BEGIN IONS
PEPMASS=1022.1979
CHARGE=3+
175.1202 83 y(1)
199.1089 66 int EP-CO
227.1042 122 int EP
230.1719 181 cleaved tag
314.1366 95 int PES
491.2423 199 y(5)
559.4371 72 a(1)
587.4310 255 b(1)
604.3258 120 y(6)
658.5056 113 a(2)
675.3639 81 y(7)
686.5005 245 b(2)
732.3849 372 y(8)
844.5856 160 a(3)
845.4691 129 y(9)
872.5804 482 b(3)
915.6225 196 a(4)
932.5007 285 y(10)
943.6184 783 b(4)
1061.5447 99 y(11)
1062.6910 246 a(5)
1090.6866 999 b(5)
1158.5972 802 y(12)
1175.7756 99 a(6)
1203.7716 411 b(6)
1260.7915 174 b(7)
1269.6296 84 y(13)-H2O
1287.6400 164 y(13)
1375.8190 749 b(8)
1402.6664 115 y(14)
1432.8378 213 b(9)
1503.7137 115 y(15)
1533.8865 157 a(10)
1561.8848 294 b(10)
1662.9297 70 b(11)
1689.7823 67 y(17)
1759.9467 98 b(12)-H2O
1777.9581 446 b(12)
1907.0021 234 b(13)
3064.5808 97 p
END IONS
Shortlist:
1. [+229.1629]-K[+229.1629]VWAFLGDGETDEPESLGAIGMAGR [near certain, 99%]
Formula: C130[13C]8H216N32[15N]2O42S
Error: -0.7 ppm
Intensity explained: 100%
Bonds covered: 21 of 24

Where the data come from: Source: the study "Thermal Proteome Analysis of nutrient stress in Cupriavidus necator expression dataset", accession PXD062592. Sampled organism(s): Cupriavidus necator H16. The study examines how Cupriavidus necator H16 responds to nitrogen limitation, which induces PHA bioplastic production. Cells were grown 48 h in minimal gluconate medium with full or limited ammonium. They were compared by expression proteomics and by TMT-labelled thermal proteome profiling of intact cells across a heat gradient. Experimental condition: strain: H16; material: cells. The proteins underwent trypsin digestion. Spectra were acquired on Q Exactive. Charge deconvolution was applied to those fragments whose charge was readable.